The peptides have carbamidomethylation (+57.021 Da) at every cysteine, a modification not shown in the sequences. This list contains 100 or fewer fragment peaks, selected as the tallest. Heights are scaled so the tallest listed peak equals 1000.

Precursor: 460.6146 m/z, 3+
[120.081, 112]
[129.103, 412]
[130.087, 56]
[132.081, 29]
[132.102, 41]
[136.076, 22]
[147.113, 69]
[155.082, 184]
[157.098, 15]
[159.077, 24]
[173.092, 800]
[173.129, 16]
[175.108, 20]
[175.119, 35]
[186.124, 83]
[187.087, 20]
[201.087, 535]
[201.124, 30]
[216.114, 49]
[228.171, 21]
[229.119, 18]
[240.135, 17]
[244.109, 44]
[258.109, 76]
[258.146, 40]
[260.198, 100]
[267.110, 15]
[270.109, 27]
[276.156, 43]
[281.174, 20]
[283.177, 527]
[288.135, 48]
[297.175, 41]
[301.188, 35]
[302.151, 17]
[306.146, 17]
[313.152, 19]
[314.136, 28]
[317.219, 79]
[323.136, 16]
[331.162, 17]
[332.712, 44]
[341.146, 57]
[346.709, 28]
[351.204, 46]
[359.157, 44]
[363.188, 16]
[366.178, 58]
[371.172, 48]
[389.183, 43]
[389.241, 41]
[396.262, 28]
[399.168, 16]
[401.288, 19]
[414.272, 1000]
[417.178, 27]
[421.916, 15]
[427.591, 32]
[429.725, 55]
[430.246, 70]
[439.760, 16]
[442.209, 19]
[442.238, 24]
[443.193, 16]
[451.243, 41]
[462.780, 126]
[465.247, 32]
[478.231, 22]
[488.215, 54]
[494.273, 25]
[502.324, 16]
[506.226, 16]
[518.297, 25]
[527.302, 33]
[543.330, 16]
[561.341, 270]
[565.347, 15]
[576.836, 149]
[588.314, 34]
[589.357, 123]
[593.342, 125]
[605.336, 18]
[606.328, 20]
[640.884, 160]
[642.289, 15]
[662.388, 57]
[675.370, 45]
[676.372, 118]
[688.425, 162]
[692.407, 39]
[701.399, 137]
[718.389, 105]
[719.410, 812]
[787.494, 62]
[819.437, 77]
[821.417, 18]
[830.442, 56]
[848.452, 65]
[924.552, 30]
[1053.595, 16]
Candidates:
1. VKVEHVVSILEK (confidence 0.99)
Modified residues: none
Molecular formula: C63H110N16O18
Monoisotopic mass: 1378.8184 Da
Precursor error: +2.6 ppm
Bonds covered: 11 of 11
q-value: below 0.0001
Fragment assignments:
147.113 → y1
276.156 → y2
389.241 → y3
502.324 → y4
589.357 → y5
688.425 → y6
787.494 → y7
924.552 → y8
462.780 → y8^2
1053.595 → y9
527.302 → y9^2
576.836 → y10^2
640.884 → y11^2
427.591 → y11^3
228.171 → b2
593.342 → b5
297.175 → b5^2
692.407 → b6
346.709 → b6^2
439.760 → b8^2
129.103 → y1-18
130.087 → y1-17
258.146 → y2-18
518.297 → y9-18^2
565.347 → a5

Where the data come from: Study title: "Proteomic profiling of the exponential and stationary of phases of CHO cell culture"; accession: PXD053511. The specimen is from Cricetulus griseus. Experimental condition: strain: CHO-K1GS (non-antibody producing); material: cell pellet; medium: CD FortiCHO with 4 mM L-glutamine; treatment: cycloheximide before harvest; dose: 100 µg/ml for 5 min; time: 96 h (exponential phase). The protease used was trypsin. Mass spectrometer: Orbitrap Eclipse. Fragmentation method: HCD.